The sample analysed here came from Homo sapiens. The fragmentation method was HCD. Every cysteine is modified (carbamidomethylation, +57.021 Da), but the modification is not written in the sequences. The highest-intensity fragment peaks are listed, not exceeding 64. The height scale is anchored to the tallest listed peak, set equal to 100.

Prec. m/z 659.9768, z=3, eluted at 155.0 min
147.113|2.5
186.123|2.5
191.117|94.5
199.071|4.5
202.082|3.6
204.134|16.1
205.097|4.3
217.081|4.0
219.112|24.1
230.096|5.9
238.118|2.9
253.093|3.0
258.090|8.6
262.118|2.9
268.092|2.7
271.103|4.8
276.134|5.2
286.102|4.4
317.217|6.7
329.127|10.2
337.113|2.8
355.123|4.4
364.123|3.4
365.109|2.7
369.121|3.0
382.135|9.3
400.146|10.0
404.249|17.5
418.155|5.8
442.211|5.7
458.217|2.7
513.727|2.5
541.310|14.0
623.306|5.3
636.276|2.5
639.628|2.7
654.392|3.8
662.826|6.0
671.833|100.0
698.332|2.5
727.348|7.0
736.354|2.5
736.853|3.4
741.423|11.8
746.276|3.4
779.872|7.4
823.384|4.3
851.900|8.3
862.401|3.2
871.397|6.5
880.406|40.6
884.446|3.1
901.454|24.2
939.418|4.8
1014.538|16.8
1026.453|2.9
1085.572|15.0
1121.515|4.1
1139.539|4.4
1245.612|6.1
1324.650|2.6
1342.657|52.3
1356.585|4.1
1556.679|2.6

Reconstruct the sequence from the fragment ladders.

Precursor neutral mass is 1976.909 Da (m/z 659.9768, charge state 3+).

From the C-terminus, the y series, with water plus one proton (19.018) as its origin:
y1 147.113: +128.095 = K
y2 204.134: +57.021 = G
y3 317.217: +113.083 = L/I
y4 404.249: +87.032 = S
y5 541.310: +137.061 = H
y6 654.392: +113.082 = L/I
y7 741.423: +87.031 = S
y8 901.454: +160.031 = C(+57.02)
y9 1014.538: +113.084 = L/I
y10 1085.572: +71.034 = A
y11 1245.612: +160.040 = C(+57.02)
y12 1342.657: +97.045 = P
Step from the final y ion to the whole peptide (MH+): 635.26 = an open gap

b-ion ladder, read starting at the N-terminus, from a single proton (1.007):
b2 219.112: +218.105 = a gap, perhaps A + F
b3 276.134: +57.022 = G

b 276.134 plus y 1342.657 differs from the neutral mass plus two protons by 360.13 = an open gap

Putting the steps together: [gap 218.105]G[gap 360.13]PCALCSLHSLGK. This is not a full sequence. Any L could be I.

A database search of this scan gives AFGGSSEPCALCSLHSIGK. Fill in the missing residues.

The gap of 218.105 is AF, calculated 218.106.
The gap of 360.13 is GSSE, calculated 360.128.
The peptide's calculated mass is 1976.908 Da.

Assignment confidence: 99%
Assignments:
147.113,y1
186.123,y2-18
191.117,a2
199.071,int. SE-18
202.082,int. GGS
204.134,y2
205.097,int. FG
217.081,int. SE
219.112,b2
230.096,int. PC-28
258.090,int. PC
262.118,int. FGG
276.134,b3
317.217,y3
329.127,int. PCA
404.249,y4
442.211,int. PCAL
541.310,y5
623.306,y11(2+)
654.392,y6
662.826,y12-18(2+)
671.833,y12(2+)
727.348,y13-18(2+)
736.354,y13(2+)
736.853,y13(2+) 13C
741.423,y7
779.872,y14(2+)
823.384,y15(2+)
851.900,y16(2+)
871.397,y17-18(2+)
880.406,y17(2+)
901.454,y8
1014.538,y9
1085.572,y10
1245.612,y11
1324.650,y12-18
1342.657,y12